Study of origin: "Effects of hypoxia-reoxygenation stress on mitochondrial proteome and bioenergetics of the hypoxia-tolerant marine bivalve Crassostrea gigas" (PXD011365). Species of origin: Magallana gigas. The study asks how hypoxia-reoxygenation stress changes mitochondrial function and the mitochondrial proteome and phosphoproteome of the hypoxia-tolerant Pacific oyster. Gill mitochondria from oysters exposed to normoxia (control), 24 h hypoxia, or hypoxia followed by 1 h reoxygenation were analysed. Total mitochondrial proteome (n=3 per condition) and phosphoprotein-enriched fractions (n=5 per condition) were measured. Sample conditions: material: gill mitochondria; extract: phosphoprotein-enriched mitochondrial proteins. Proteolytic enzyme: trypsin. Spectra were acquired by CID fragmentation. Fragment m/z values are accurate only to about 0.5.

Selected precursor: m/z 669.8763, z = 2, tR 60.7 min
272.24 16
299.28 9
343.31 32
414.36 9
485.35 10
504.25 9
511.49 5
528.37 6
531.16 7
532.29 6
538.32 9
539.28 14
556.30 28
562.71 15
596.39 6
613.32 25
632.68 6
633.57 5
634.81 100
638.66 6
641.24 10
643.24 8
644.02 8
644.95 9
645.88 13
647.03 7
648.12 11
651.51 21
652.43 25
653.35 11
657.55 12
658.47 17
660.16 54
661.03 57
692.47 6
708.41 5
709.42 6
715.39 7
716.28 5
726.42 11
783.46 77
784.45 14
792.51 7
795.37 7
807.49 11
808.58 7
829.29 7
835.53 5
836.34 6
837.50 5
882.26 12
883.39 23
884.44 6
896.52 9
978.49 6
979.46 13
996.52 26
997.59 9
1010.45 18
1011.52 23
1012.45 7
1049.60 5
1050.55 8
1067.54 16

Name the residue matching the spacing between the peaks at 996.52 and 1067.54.
It works out to 71.02, which fits alanine (A) (residue mass 71.04).

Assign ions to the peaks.
272.24 [y2] | 343.31 [y3] | 414.36 [y4] | 485.35 [y5] | 783.46 [y8] | 896.52 [y9] | 1010.45 [y10] | 562.71 [y11++] | 556.30 [b5] | 996.52 [b10] | 1067.54 [b11] | 538.32 [b5-H2O] | 539.28 [b5-NH3] | 978.49 [b10-H2O] | 979.46 [b10-NH3] | 1049.60 [b11-H2O] | 1050.55 [b11-NH3] | 528.37 [a5] | 613.32 [y6 or b6] | 726.42 [y7 or b7] | 661.03 [parent-H2O++] | 784.45 [y8 13C] | 997.59 [b10 13C]

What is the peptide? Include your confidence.
TLNNIGIQAAAPR
Chance of being right: 0.99

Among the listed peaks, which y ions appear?
y2, y3, y4, y5, y8, y9, y10 and y11.